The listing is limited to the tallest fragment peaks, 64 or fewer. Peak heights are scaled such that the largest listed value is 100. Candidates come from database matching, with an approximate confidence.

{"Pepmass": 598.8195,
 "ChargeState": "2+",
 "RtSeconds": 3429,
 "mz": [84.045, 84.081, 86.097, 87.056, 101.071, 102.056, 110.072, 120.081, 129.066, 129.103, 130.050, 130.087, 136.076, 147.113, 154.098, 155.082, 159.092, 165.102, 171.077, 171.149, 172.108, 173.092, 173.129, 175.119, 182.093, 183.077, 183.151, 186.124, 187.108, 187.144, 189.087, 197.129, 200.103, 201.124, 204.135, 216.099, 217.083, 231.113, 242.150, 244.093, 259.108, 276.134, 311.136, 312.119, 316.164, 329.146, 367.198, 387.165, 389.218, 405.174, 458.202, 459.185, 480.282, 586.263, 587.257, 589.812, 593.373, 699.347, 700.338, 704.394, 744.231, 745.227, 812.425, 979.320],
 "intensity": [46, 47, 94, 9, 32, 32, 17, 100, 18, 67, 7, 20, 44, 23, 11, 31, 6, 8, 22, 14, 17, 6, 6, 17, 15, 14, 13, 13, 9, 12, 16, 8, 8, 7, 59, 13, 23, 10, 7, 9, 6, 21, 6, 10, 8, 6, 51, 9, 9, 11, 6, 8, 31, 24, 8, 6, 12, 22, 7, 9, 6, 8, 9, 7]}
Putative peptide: QAEFQILYGK (99%)
Modified residues: none
Chemical formula: C56H85N13O16
Calculated mass: 1195.6237 Da
Share of listed intensity explained: 72%
Bond coverage: 6 of 9
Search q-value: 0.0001
Precursor neutral mass: 1195.624 Da
Annotation:
- E-H2O immonium, 84.05
- K-NH3 immonium, 84.08
- L/I immonium, 86.10
- a1, 101.07
- E immonium, 102.06
- F immonium, 120.08
- y1-H2O, 129.10
- y1-NH3, 130.09
- Y immonium, 136.08
- y1, 147.11
- a2, 172.11
- b2-H2O, 182.09
- b2-NH3, 183.08
- y2-H2O, 186.12
- y2-NH3, 187.11
- b2, 200.10
- y2, 204.14
- int(QI), 242.15
- int(FQ), 276.13
- b3-H2O, 311.14
- b3-NH3, 312.12
- b3, 329.15
- y3, 367.20
- int(EFQ-H2O), 387.17
- int(FQI), 389.22
- int(EFQ), 405.17
- b4-H2O, 458.20
- b4-NH3, 459.19
- y4, 480.28
- b5-H2O, 586.26
- parent-H2O++, 589.81
- b6-H2O, 699.35
- y6-NH3, 704.39
- b7-H2O, 812.43

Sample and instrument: Digestion: trypsin. Peptides were fragmented with HCD and the spectra were recorded on Q Exactive.